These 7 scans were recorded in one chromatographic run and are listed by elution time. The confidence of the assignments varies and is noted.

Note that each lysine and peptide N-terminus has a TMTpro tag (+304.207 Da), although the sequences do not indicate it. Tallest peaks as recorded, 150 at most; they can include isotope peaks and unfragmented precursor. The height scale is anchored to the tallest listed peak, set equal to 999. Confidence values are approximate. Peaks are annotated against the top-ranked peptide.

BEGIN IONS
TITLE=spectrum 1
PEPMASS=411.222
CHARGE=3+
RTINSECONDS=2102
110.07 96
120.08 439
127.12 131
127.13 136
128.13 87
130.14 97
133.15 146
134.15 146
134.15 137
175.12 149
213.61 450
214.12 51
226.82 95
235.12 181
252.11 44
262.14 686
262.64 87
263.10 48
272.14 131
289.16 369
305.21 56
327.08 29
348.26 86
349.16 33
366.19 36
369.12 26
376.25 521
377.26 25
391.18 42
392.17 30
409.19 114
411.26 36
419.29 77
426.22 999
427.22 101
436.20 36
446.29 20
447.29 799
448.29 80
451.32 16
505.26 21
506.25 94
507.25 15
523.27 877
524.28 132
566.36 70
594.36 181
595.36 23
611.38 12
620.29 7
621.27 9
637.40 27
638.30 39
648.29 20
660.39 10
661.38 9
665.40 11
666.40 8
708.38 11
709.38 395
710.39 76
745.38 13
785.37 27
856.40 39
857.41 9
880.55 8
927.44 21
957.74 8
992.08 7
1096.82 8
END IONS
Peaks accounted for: 175.12 -> y1, 289.16 -> y2, 426.22 -> y3, 213.61 -> y3^2, 523.27 -> y4, 262.14 -> y4^2, 638.30 -> y5, 785.37 -> y6, 856.40 -> y7, 376.25 -> b1, 447.29 -> b2, 594.36 -> b3, 709.38 -> b4, 272.14 -> y2-NH3, 409.19 -> y3-NH3, 505.26 -> y4-H2O, 506.25 -> y4-NH3, 620.29 -> y5-H2O, 621.27 -> y5-NH3, 348.26 -> a1, 419.29 -> a2, 566.36 -> a3, 235.12 -> int. PH, 252.11 -> int. HN, 263.10 -> int. FD, 349.16 -> int. PHN, 110.07 -> H immonium, 120.08 -> F immonium, 305.21 -> whole tag, 127.12 -> reporter ion, 127.13 -> reporter ion, 128.13 -> reporter ion, 130.14 -> reporter ion, 133.15 -> reporter ion, 134.15 -> reporter ion, 134.15 -> reporter ion, 214.12 -> y3^2+i, 262.64 -> y4^2+i, 377.26 -> b1+i, 427.22 -> y3+i, 448.29 -> b2+i, 507.25 -> y4-NH3+i, 524.28 -> y4+i, 595.36 -> b3+i, 710.39 -> b4+i, 857.41 -> y7+i
Putative peptide: AAFDPHNR
Conf.: confident
Backbone bonds with an ion: 7 of 7
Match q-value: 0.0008
Residues the ladder does not order: none

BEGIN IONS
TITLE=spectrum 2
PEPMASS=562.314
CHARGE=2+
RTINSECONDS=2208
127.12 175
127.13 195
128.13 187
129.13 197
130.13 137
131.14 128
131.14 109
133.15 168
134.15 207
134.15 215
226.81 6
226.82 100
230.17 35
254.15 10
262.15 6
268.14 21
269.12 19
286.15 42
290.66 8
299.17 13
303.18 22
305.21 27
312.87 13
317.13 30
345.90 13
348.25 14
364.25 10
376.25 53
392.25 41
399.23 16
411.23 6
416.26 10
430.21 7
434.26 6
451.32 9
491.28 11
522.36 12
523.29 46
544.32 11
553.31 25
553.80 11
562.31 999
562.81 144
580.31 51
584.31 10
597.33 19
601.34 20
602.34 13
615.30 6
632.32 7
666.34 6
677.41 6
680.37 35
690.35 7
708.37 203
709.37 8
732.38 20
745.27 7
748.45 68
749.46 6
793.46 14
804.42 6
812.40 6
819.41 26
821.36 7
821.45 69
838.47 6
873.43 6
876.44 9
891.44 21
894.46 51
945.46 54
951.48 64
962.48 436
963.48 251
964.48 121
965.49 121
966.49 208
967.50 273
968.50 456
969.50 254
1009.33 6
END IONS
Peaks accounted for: 303.18 -> y2, 416.26 -> y3, 544.32 -> y4, 601.34 -> y5, 732.38 -> y6, 392.25 -> b1, 523.29 -> b2, 580.31 -> b3, 708.37 -> b4, 821.45 -> b5, 286.15 -> y2-NH3, 399.23 -> y3-NH3, 584.31 -> y5-NH3, 690.35 -> b4-H2O, 804.42 -> b5-NH3, 364.25 -> a1, 680.37 -> a4, 793.46 -> a5, 553.31 -> p-H2O^2, 553.80 -> p-NH3^2, 562.31 -> p^2, 299.17 -> int. GQI, 317.13 -> int. MGQ, 430.21 -> int. MGQI, 305.21 -> whole tag, 127.12 -> reporter ion, 127.13 -> reporter ion, 128.13 -> reporter ion, 129.13 -> reporter ion, 130.13 -> reporter ion, 131.14 -> reporter ion, 131.14 -> reporter ion, 133.15 -> reporter ion, 134.15 -> reporter ion, 134.15 -> reporter ion, 562.81 -> p^2+i, 602.34 -> y5+i, 709.37 -> b4+i
Putative peptide: SMGQIQR
Conf.: fairly confident
Backbone bonds with an ion: 5 of 6
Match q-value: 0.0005
Residues the ladder does not order: Q6-R7

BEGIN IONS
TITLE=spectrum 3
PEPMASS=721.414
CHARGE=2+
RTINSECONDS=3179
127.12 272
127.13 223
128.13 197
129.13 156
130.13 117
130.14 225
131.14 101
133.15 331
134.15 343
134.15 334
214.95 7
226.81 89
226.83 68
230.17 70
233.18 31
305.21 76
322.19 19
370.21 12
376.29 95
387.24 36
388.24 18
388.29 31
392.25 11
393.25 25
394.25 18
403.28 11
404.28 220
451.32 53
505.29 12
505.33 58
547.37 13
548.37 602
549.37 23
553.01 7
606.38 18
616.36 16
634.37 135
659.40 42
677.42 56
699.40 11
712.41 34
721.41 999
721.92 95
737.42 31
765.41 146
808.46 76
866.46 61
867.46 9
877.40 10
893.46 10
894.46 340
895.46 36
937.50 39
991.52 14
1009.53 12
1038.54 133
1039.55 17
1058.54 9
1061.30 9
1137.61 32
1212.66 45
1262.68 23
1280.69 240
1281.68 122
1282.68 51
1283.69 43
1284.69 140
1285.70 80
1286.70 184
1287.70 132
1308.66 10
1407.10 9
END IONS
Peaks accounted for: 451.32 -> y1, 548.37 -> y2, 677.42 -> y3, 808.46 -> y4, 937.50 -> y5, 1038.54 -> y6, 404.28 -> b1, 505.33 -> b2, 634.37 -> b3, 765.41 -> b4, 894.46 -> b5, 991.52 -> b6, 659.40 -> y3-H2O, 616.36 -> b3-H2O, 376.29 -> a1, 606.38 -> a3, 737.42 -> a4, 866.46 -> a5, 712.41 -> p-H2O^2, 721.41 -> p^2, 305.21 -> whole tag, 127.12 -> reporter ion, 127.13 -> reporter ion, 128.13 -> reporter ion, 129.13 -> reporter ion, 130.13 -> reporter ion, 130.14 -> reporter ion, 131.14 -> reporter ion, 133.15 -> reporter ion, 134.15 -> reporter ion, 134.15 -> reporter ion, 549.37 -> y2+i, 721.92 -> p^2+i, 867.46 -> a5+i, 895.46 -> b5+i, 1039.55 -> y6+i
Putative peptide: VTEMEPK
Conf.: confident
Backbone bonds with an ion: 6 of 6
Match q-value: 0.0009
Residues the ladder does not order: none

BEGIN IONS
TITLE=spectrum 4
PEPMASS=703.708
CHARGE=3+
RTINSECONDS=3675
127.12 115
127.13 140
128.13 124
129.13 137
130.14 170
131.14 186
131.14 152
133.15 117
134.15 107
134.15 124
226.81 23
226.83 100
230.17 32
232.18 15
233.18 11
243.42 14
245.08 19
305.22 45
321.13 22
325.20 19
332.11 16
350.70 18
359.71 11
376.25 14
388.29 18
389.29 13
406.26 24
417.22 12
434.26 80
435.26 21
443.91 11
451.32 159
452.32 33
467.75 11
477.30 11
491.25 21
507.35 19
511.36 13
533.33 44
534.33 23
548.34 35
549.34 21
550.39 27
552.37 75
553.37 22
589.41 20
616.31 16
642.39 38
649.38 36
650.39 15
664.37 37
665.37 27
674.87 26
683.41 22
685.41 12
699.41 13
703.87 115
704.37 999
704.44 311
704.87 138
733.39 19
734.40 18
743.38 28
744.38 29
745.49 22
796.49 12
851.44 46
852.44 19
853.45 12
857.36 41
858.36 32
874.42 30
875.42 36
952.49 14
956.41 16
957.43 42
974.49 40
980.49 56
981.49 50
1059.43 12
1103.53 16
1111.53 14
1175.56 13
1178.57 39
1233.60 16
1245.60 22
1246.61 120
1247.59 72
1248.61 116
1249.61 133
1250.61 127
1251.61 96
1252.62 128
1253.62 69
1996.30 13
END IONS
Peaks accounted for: 451.32 -> y1, 552.37 -> y2, 683.41 -> y3, 796.49 -> y4, 406.26 -> b1, 477.30 -> b2, 548.34 -> b3, 649.38 -> b4, 851.44 -> b6, 980.49 -> b7, 952.49 -> a7, 332.11 -> int. SDE, 305.22 -> whole tag, 127.12 -> reporter ion, 127.13 -> reporter ion, 128.13 -> reporter ion, 129.13 -> reporter ion, 130.14 -> reporter ion, 131.14 -> reporter ion, 131.14 -> reporter ion, 133.15 -> reporter ion, 134.15 -> reporter ion, 134.15 -> reporter ion, 452.32 -> y1+i, 549.34 -> b3+i, 553.37 -> y2+i, 650.39 -> b4+i, 852.44 -> b6+i, 853.45 -> b6+2i, 981.49 -> b7+i
Putative peptide: TAATSDEM[Oxidation]VSLMTK
Conf.: leaning
Close rivals: TAATSDEMVSLM[Oxidation]TK, doubtful
The peaks do not settle the modification site.

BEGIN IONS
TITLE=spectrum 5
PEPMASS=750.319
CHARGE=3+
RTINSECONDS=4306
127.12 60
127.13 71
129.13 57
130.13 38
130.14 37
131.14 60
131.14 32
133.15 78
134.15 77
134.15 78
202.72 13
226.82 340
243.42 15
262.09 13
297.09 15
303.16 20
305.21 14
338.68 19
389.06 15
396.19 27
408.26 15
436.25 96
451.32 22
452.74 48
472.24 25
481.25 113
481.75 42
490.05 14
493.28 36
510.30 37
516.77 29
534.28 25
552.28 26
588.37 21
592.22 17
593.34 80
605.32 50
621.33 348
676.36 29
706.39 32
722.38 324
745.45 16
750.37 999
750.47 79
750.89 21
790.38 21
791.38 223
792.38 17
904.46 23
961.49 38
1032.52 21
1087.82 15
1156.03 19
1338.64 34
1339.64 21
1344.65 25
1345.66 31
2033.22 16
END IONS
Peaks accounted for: 297.09 -> y2, 534.28 -> b2, 605.32 -> b3, 676.36 -> b4, 791.38 -> b5, 904.46 -> b6, 961.49 -> b7, 1032.52 -> b8, 592.22 -> y7-CH4SO, 305.21 -> whole tag, 127.12 -> reporter ion, 127.13 -> reporter ion, 129.13 -> reporter ion, 130.13 -> reporter ion, 130.14 -> reporter ion, 131.14 -> reporter ion, 131.14 -> reporter ion, 133.15 -> reporter ion, 134.15 -> reporter ion, 134.15 -> reporter ion, 792.38 -> b5+i
Putative peptide: NDAADLGAAGGMGGMGGMGGM[Oxidation]M
Conf.: tentative
Close rivals: NDAADLGAAGGMGGMGGMGGMM[Oxidation], doubtful; NDAADLGAAGGM[Oxidation]GGMGGMGGMM, doubtful; NDAADLGAAGGMGGMGGM[Oxidation]GGMM, doubtful
The peaks do not settle the modification site.

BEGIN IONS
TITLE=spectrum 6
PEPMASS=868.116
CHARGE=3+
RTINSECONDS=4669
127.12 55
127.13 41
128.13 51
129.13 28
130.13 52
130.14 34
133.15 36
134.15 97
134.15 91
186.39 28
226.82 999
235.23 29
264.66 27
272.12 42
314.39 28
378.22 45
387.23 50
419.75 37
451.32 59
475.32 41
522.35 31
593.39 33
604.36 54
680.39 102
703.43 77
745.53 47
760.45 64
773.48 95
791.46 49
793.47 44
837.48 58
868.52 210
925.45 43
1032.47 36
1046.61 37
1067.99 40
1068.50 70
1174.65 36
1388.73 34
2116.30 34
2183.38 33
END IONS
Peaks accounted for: 451.32 -> y1, 522.35 -> y2, 593.39 -> y3, 837.48 -> y5, 703.43 -> b4, 760.45 -> b5, 1174.65 -> b8, 773.48 -> y5-CH4SO, 127.12 -> reporter ion, 127.13 -> reporter ion, 128.13 -> reporter ion, 129.13 -> reporter ion, 130.13 -> reporter ion, 130.14 -> reporter ion, 133.15 -> reporter ion, 134.15 -> reporter ion, 134.15 -> reporter ion
Putative peptide: VEVAGWVEDPDTYPM[Oxidation]AAK
Conf.: fairly confident
Backbone bonds with an ion: 7 of 17
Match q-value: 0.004
Residues the ladder does not order: V1-A4, W6-E8, D9-Y13, P14-M15

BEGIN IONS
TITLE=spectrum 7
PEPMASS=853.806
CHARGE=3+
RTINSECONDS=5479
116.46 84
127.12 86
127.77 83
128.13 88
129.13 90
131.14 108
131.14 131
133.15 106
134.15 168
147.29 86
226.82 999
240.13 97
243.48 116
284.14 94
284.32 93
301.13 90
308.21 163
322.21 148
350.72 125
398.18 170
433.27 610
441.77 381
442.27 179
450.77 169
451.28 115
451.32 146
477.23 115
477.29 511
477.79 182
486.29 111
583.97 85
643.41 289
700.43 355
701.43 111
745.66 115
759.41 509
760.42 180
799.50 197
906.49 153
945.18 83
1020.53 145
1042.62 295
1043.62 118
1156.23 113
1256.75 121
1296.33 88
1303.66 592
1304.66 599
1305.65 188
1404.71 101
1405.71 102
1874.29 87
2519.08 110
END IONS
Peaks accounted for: 759.41 -> y7, 906.49 -> y8, 1020.53 -> y9, 1303.66 -> y11, 1404.71 -> y12, 433.27 -> b1, 643.41 -> b3, 700.43 -> b4, 799.50 -> b5, 1042.62 -> b8, 1256.75 -> b10, 240.13 -> int. PAA, 398.18 -> int. PWN, 127.12 -> reporter ion, 128.13 -> reporter ion, 129.13 -> reporter ion, 131.14 -> reporter ion, 131.14 -> reporter ion, 133.15 -> reporter ion, 134.15 -> reporter ion, 701.43 -> b4+i, 760.42 -> y7+i, 1043.62 -> b8+i, 1304.66 -> y11+i, 1405.71 -> y12+i
Putative peptide: QPIGVTAAITPWNFPAAMITR
Conf.: confident
Backbone bonds with an ion: 10 of 20
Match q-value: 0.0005
Residues the ladder does not order: P2-I3, T6-A8, P11-W12, P15-R21

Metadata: Digestion of the proteins employed trypsin. Acquired on Orbitrap Fusion Lumos.